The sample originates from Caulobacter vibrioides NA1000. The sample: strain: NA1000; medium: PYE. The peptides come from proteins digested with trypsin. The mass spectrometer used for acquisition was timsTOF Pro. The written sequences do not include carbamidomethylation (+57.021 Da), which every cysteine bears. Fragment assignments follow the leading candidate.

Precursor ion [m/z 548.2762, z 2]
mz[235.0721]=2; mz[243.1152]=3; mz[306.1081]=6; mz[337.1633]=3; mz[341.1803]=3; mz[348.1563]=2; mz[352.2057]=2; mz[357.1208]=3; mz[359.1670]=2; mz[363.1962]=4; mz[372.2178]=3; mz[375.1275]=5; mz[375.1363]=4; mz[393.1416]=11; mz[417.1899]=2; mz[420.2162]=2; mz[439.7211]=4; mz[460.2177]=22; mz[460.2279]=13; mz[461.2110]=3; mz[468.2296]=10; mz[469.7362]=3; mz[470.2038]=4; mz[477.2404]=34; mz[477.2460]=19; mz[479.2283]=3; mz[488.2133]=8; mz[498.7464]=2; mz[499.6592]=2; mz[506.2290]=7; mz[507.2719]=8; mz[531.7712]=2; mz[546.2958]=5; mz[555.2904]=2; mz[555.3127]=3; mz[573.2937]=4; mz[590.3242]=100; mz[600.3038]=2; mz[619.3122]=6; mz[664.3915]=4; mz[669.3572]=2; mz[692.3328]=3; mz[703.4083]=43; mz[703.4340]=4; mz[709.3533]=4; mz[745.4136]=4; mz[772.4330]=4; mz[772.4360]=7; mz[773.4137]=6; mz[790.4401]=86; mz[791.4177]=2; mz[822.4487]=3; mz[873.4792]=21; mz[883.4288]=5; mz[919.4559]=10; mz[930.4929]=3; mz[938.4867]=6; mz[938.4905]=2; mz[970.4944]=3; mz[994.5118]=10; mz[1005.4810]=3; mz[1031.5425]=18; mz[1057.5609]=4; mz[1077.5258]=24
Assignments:
363.1962: y3 +STR
477.2404: y4 +N
590.3242: y5 +L
703.4083: y6 +L
352.2057: y6^2+
790.4401: y7 +S
994.5118: y9 +GM(ox)
306.1081: b3 +TGM(ox)
393.1416: b4 +S
506.2290: b5 +L
619.3122: b6 +L
460.2177: y4-17
573.2937: y5-17
772.4330: y7-18
773.4137: y7-17
873.4792: y8-64
919.4559: y8-18
460.2279: y8-18^2+
930.4929: y9-64
375.1363: b4-18
488.2133: b5-18
555.3127: b6-64
669.3572: b7-64
235.0721: internal M(ox)S
348.1563: internal M(ox)SL
ID: TGM(ox)SLLNSTR (99%)
PTMs: oxidation on M3
Theoretical neutral mass: 1094.5390 Da
Share of listed intensity explained: 68%
Observed mass: 1094.538 Da
Residues the ladder does not order: G2-M3, S8-R10